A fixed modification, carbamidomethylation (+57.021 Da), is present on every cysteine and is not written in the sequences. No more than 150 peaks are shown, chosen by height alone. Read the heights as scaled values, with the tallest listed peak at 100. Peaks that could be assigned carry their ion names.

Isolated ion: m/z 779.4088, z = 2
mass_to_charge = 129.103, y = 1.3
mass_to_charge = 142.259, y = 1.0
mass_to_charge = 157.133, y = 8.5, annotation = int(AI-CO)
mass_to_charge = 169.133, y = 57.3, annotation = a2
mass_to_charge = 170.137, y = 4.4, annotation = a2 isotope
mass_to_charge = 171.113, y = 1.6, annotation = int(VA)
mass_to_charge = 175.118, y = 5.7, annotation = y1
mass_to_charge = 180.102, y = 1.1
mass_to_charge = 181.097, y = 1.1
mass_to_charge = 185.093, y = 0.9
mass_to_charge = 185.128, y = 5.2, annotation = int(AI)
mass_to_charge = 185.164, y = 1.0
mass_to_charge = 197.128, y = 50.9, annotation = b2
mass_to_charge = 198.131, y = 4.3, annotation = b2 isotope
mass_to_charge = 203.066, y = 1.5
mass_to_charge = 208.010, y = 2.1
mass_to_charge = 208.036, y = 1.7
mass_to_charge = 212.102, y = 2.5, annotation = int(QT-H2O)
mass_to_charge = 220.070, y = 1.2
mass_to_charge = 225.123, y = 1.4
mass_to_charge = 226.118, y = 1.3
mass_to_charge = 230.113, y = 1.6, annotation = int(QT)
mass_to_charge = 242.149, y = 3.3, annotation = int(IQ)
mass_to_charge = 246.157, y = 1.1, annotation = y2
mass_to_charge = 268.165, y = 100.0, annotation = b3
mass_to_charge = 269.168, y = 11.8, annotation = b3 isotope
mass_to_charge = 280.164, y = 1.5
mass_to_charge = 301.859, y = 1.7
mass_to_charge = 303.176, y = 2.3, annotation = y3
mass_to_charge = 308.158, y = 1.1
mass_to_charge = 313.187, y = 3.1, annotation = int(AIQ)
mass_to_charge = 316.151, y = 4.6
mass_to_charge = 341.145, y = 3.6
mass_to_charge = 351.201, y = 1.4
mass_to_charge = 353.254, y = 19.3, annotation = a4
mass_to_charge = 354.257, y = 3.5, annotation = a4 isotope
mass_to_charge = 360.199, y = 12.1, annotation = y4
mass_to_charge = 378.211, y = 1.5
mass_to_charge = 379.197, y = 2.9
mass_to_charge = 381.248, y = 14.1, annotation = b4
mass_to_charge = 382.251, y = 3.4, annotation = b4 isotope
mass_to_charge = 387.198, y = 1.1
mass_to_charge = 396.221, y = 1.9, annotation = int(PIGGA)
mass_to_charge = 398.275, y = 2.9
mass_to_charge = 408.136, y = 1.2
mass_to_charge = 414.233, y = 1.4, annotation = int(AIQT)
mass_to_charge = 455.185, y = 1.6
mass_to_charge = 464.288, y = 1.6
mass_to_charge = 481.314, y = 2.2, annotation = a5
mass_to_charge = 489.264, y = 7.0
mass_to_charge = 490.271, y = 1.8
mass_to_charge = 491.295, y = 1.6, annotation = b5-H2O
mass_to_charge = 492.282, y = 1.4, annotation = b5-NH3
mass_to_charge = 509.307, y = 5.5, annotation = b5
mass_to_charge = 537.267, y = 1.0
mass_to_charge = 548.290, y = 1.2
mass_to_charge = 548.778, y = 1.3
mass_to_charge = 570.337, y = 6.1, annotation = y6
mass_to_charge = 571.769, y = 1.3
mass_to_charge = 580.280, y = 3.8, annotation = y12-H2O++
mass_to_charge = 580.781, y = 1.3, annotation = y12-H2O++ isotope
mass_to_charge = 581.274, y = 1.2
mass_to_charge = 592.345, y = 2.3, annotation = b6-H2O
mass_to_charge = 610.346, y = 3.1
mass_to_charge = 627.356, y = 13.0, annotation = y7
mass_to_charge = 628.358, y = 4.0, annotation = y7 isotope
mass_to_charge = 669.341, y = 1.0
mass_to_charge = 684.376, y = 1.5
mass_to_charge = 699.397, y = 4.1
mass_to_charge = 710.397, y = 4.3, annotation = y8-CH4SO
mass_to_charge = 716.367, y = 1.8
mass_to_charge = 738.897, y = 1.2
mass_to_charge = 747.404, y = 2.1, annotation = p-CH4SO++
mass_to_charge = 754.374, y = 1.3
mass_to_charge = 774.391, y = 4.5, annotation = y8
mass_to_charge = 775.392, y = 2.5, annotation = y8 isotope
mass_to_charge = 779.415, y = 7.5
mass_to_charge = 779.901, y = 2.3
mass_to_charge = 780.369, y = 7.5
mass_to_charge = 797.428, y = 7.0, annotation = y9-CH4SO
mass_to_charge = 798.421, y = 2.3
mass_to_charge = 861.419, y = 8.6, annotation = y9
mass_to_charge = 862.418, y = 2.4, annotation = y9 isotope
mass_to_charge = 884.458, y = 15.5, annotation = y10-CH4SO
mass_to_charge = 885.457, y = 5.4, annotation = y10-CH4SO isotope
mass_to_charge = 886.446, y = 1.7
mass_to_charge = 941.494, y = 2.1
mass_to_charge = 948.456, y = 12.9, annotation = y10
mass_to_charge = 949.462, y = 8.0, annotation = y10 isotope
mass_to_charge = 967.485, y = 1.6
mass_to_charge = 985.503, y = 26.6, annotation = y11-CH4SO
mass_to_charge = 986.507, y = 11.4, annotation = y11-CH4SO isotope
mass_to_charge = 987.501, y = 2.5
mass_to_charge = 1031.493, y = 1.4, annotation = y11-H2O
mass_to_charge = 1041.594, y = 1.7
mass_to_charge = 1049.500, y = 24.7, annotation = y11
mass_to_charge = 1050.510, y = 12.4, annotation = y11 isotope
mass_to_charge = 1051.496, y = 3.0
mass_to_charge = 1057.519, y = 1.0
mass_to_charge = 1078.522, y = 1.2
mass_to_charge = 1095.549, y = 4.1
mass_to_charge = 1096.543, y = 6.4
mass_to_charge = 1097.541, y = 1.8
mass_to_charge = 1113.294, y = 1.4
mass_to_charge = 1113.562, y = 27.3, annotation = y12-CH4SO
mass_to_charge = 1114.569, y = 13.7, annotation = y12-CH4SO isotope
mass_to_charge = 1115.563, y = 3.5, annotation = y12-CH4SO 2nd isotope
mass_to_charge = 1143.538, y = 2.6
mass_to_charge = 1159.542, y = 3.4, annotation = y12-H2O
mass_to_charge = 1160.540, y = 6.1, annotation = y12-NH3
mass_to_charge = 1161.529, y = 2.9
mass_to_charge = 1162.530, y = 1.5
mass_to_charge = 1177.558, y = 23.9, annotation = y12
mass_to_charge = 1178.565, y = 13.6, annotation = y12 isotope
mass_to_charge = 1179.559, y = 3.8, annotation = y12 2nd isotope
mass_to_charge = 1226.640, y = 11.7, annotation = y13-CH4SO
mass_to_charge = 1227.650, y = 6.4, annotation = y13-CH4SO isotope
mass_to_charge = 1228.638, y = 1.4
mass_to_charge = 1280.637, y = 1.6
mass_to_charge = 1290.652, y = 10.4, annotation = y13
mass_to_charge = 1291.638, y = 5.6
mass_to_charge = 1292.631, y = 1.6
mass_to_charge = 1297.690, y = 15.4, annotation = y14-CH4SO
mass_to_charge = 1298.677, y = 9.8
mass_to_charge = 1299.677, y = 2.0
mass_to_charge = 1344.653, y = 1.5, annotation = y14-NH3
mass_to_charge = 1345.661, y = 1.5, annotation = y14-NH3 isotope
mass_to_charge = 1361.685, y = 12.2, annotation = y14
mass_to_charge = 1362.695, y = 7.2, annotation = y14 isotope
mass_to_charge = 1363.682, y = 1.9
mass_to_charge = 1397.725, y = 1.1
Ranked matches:
1. PVAIQTSSM[Oxidation]GPIGGAR: 0.99
Formula: C65H112N20O22S
Mass error: +3.2 ppm
Matched intensity: 82%
Observed mass: 1556.803 Da
Order taken from the database: P1-V2, P11-I12

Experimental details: Cleaved with trypsin. Recorded with HCD fragmentation (instrument: Q Exactive).